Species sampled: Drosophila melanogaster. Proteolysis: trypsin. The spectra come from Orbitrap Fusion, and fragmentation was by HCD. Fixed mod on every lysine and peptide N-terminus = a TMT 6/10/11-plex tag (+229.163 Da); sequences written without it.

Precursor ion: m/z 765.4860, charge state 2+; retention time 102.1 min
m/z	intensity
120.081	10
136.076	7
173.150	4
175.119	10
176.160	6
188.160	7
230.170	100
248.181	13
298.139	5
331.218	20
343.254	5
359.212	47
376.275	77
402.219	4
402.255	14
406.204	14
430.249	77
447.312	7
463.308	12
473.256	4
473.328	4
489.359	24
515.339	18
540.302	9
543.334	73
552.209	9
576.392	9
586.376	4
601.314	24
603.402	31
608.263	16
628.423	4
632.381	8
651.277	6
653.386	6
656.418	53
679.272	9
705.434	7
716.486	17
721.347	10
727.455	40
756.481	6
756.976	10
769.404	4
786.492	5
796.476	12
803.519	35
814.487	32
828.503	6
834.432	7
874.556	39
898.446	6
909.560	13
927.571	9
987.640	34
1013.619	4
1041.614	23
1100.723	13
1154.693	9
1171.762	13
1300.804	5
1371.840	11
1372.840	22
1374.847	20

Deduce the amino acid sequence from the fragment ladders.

Since the precursor at m/z 765.4860 has charge 2+, its neutral mass is 1528.957 Da.

y series, C-terminal end first, starting from the mass of water plus a proton (19.018):
y1 376.275: +357.257 = K(+229.16)
y2 489.359: +113.084 = L/I
y3 603.402: +114.043 = N
y4 716.486: +113.084 = L/I
y5 803.519: +87.033 = S
y6 874.556: +71.037 = A
y7 987.640: +113.084 = L/I
y8 1100.723: +113.083 = L/I
y9 1171.762: +71.039 = A
Gap between the last y ion and the whole peptide (MH+): 358.20 = E with the terminal +229.16

Stepping through the b ions from the N-terminus, beginning from a proton (1.007):
b1 359.212: +358.205 = E with the terminal +229.16
b2 430.249: +71.037 = A
b3 543.334: +113.085 = L/I
b4 656.418: +113.084 = L/I
b5 727.455: +71.037 = A
b6 814.487: +87.032 = S
b7 927.571: +113.084 = L/I
b8 1041.614: +114.043 = N
b9 1154.693: +113.079 = L/I
What is left from the last b ion to MH+ less water: 357.26 = K(+229.16)

matched_peptide = EAILASLNIK; calculated_mass = 1528.959 Da. Telling L from I takes more than these masses.

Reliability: 99%
Peak labels:
| m/z | ion |
|---|---|
| 230.170 | tag ion |
| 430.249 | b2+ |
| 376.275 | y1+ |
| 543.334 | b3+ |
| 656.418 | b4+ |
| 359.212 | b1+ |
| 727.455 | b5+ |
| 874.556 | y6+ |
| 803.519 | y5+ |
| 987.640 | y7+ |
| 814.487 | b6+ |
| 603.402 | y3+ |
| 489.359 | y2+ |
| 1041.614 | b8+ |
| 331.218 | a1+ |
| 515.339 | a3+ |
| 716.486 | y4+ |
| 402.255 | a2+ |
| 909.560 | b7-H2O+ |
| 1100.723 | y8+ |
| 1171.762 | y9+ |
| 796.476 | b6-H2O+ |
| 756.976 | precursor-NH3++ |
| 927.571 | b7+ |
| 1154.693 | b9+ |
| 756.481 | precursor-H2O++ |
| 786.492 | y5-NH3+ |
| 1013.619 | a8+ |
| 628.423 | a4+ |